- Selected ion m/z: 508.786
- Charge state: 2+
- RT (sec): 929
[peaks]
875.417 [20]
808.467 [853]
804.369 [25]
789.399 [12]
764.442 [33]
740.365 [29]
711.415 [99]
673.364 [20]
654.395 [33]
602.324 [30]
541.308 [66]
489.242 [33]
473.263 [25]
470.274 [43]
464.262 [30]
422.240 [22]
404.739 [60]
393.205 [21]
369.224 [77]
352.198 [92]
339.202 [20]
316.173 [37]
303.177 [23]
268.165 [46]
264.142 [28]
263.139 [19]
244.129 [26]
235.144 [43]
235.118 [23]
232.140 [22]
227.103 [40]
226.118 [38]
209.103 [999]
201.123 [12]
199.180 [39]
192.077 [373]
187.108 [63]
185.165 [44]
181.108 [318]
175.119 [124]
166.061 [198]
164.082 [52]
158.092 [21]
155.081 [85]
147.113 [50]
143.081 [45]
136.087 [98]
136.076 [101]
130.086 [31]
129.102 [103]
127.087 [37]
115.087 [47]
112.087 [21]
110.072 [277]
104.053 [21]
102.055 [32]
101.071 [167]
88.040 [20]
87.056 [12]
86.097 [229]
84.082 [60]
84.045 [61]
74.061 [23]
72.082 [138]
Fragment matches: 74.061 (immonium T); 86.097 (immonium L/I); 110.072 (immonium H); 112.087 (immonium R-NH3); 127.087 (internal PG-CO); 155.081 (internal PG); 158.092 (y_1-NH3); 175.119 (y_1); 181.108 (a_2); 209.103 (b_2); 235.118 (internal HP); 268.165 (internal PGL); 339.202 (internal PGLA); 352.198 (y_3-NH3); 369.224 (y_3); 404.739 (y_8^2); 464.262 (y_9-H2O^2); 470.274 (y_4); 473.263 (y_9^2); 541.308 (y_5); 654.395 (y_6); 711.415 (y_7); 808.467 (y_8)
Top candidate: AHPGLATPPR
Confidence: 99%
Theoretical neutral mass: 1015.5563 Da
Intensity explained: 61%
Source protein: Desaturase (MXAN_2696, Q1D8W0)
Species: Myxococcus xanthus
Neutral mass: 1015.557 Da
Stretches of unproven order: none

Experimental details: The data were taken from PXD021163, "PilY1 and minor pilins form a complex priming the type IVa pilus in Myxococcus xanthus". Source species: Myxococcus xanthus DK 1622. Experimental condition: strain: DK1622 derivative. enzyme=trypsin. The instrument in this experiment was Q Exactive.